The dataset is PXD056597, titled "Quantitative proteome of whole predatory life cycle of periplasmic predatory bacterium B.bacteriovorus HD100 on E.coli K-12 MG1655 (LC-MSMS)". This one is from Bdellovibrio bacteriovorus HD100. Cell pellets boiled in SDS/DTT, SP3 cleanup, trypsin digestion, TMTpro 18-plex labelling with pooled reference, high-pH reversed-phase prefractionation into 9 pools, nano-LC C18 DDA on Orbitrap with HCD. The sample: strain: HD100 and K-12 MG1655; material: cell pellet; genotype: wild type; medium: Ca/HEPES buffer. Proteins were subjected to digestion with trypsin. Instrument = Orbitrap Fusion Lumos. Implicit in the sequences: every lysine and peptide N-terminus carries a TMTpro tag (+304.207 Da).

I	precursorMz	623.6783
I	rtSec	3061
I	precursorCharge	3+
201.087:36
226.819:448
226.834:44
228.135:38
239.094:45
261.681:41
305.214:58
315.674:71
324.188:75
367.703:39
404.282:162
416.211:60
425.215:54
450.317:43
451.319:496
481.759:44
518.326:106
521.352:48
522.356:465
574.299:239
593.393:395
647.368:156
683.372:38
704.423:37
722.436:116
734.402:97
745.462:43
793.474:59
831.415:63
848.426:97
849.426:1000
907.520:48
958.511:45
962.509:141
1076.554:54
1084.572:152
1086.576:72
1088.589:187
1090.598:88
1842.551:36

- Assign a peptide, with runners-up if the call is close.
  VNESDINAEAAK
Chance of being right: 99%
Could also be: -

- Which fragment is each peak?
  201.087 = int(AE), 228.135 = int(IN), 261.681 = y2^2+, 305.214 = intact tag, 404.282 = b1, 451.319 = y1, 518.326 = b2, 522.356 = y2, 593.393 = y3, 647.368 = b3, 704.423 = y4-18, 722.436 = y4, 734.402 = b4, 793.474 = y5, 831.415 = b5-18, 849.426 = b5, 907.520 = y6, 962.509 = b6, 1076.554 = b7

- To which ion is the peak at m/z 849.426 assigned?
  The identity of the m/z 849.426 peak is b5: the first 5 residues (VNESD), charge 1+.

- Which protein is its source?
  Peptidase M48 domain-containing protein (Bd2068, Q6MLE4), residues 37 to 48.

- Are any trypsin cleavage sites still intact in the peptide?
  Zero.

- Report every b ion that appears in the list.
  b1, b2, b3, b4, b5, b6 and b7.